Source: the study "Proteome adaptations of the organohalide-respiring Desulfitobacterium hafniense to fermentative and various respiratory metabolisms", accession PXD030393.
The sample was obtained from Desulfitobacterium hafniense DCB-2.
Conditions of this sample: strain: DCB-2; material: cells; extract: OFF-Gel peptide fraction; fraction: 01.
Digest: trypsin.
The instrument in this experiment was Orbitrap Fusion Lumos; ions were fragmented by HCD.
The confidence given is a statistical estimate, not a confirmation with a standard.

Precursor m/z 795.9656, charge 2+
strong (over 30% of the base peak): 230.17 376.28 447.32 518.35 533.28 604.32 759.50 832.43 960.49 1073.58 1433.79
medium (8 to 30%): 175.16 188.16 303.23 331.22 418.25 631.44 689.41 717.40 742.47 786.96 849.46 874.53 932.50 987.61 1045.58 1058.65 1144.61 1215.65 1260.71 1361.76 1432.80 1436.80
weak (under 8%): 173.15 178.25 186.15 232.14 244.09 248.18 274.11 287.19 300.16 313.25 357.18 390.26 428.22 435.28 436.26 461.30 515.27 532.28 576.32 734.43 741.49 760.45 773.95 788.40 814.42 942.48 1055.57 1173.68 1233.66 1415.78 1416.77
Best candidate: (tmt)-TSDALDQLAAK(tmt)
How sure: 0.99
Formula: C63[13C]8H121N15[15N]2O23 | Theoretical neutral mass: 1589.9030 Da | Mass error: +8.6 ppm | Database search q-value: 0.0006 | Taxon: Desulfitobacterium hafniense | Peptide ends: one end was not made by the enzyme | Order not fixed by the main ion series: none
Labelled peaks:
whole tag	230.17
internal-DQ	244.09
internal-SDA	274.11
internal-DAL	300.16
a1+	303.23
b1+	331.22
internal-LDQ	357.18
y1+	376.28
a2+	390.26
b2+	418.25
internal-ALDQ	428.22
y2+	447.32
b3-H2O+	515.27
y3+	518.35
b3+	533.28
a4+	576.32
b4+	604.32
y4+	631.44
a5+	689.41
b5+	717.40
y5-NH3+	742.47
y5+	759.50
parent-H2O++	786.96
b6-H2O+	814.42
b6+	832.43
y6+	874.53
a7+	932.50
b7-H2O+	942.48
b7+	960.49
y7+	987.61
a8+	1045.58
b8-H2O+	1055.57
y8+	1058.65
b8+	1073.58
b9+	1144.61
y9+	1173.68
b10+	1215.65
y10+	1260.71